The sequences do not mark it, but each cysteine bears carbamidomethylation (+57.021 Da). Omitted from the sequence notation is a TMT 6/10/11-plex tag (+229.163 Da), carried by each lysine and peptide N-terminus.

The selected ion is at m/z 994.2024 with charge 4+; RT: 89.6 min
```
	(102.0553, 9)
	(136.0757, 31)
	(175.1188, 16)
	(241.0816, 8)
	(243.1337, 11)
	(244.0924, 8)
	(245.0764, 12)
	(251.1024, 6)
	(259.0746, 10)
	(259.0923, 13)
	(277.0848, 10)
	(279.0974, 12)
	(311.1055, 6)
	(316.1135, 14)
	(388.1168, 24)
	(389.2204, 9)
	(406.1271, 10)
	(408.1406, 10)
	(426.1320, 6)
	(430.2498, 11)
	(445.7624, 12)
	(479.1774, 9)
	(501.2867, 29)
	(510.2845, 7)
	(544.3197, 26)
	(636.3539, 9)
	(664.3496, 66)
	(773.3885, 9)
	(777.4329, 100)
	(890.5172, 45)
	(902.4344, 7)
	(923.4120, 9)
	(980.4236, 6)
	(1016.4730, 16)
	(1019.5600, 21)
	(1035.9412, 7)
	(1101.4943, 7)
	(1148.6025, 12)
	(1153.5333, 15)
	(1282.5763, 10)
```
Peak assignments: 175.1188 y1 +R, 544.3197 y4 +QQI, 773.3885 y6 +ND, 902.4344 y7 +E, 1016.4730 y8 +N, 1153.5333 y9 +H, 1282.5763 y10 +E, 980.4236 y16++, 430.2498 b2 +AE, 501.2867 b3 +A, 664.3496 b4 +Y, 777.4329 b5 +L, 890.5172 b6 +I, 1019.5600 b7 +E, 1148.6025 b8 +E, 1035.9412 y17-NH3++, 636.3539 a4, 241.0816 int(EE-H2O), 243.1337 int(IE), 244.0924 int(QD), 245.0764 int(DE), 251.1024 int(YD-CO), 259.0746 int(EM(ox)-H2O), 259.0923 int(EE), 277.0848 int(EM(ox)), 279.0974 int(YD), 311.1055 int(M(ox)Y), 316.1135 int(DEA), 388.1168 int(EEM(ox)-H2O), 406.1271 int(EEM(ox)), 408.1406 int(YDE), 426.1320 int(M(ox)YD), 479.1774 int(YDEA), 102.0553 immonium E, 136.0757 immonium Y
Possible peptides:
1. AEAYLIEEM(ox)YDEAIQDYEAAQEHNENDQQIR - secure
PTMs: oxidation on M9
Mass error: +0.2 ppm
Intensity explained: 94%
Bonds covered: 15 of 30
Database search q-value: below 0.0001
Protein match: DnaJ homolog subfamily C member 3 (Dnajc3, Q91YW3)
Residues: 347-377
Taxon: Mus musculus
Order not shown by the fragments: A1-E2, M9-Q15, D16-Q21, N26-D27, Q28-I30

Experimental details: The sample material stems from Mus musculus. The sample: material: CD4+ T cell blasts; extract: streptavidin affinity purification; mixed: p110δ-AviTag vs control pull-down, unstimulated vs TCR-stimulated. The proteins had been digested by trypsin. Instrument: Q Exactive Plus; fragmentation: HCD.